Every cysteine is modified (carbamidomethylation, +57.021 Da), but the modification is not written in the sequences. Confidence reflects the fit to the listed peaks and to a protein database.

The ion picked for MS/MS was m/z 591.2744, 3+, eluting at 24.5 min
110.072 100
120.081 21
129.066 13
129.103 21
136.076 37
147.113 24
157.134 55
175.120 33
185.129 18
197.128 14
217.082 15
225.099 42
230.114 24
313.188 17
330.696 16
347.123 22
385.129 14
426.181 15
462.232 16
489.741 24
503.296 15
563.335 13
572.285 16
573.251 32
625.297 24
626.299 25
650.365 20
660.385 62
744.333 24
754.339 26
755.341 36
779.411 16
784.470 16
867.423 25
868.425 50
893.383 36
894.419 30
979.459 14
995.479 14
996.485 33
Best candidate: SCHPVGTDEEPLQFR [medium]
Neutral mass: 1770.801 Da
Labelled peaks:
110.072  H immonium
120.081  F immonium
175.120  y1
330.696  y5²⁺
385.129  b3
563.335  y4
660.385  y5

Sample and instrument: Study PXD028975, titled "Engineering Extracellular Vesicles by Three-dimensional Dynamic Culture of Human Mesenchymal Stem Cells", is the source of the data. The material is from Homo sapiens. Protease: trypsin. Data acquired on Q Exactive HF.